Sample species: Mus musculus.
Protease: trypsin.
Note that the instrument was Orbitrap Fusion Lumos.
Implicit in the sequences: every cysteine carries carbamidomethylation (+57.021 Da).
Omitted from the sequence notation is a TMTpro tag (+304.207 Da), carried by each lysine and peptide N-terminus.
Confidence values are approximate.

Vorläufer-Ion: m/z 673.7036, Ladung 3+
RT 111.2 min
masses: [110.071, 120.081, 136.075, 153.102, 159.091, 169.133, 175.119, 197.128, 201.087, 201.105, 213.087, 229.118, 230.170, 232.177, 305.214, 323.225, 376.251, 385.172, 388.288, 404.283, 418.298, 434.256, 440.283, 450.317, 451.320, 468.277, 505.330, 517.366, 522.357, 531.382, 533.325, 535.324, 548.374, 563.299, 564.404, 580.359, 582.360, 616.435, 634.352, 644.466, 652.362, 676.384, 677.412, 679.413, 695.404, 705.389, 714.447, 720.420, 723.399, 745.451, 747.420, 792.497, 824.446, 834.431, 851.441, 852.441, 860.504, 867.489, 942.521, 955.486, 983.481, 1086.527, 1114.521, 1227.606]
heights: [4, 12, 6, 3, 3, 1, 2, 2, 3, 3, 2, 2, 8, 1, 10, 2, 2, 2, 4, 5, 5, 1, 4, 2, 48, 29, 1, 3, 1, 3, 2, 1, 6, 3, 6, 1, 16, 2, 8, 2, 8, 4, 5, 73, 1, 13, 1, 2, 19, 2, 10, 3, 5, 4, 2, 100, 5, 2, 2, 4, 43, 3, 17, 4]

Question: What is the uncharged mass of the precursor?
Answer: It comes to 2018.089 Da, via (m/z − 1.00728) × 3.

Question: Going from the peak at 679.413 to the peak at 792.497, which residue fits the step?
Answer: Here the gap is 113.084, a match for leucine or isoleucine (L/I) with its residue mass of 113.084.

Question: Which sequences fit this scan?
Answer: YPSAEMMLIPMK
P(correct): 99%
Also possible: n/a

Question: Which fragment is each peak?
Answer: 136.075 is imm(Y); 201.087 is internal AE; 305.214 is tag ion; 385.172 is internal PSAE; 440.283 is a1; 451.320 is y1; 468.277 is b1; 582.360 is y2; 634.352 is b3-H2O; 652.362 is b3; 679.413 is y3; 695.404 is a4; 705.389 is b4-H2O; 723.399 is b4; 792.497 is y4; 824.446 is a5; 834.431 is b5-H2O; 852.441 is b5; 955.486 is a6; 983.481 is b6; 1086.527 is a7; 1114.521 is b7; 1227.606 is b8

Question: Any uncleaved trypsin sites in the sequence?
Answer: No.

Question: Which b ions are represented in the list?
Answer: b1, b3, b4, b5, b6, b7 and b8.

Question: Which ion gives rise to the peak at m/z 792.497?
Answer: m/z 792.497 = y4; the last 4 residues (IPMK), charge 1+.

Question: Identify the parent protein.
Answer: Chondroitin sulfate synthase 3 (Chsy3, Q5DTK1), residues 683 to 694.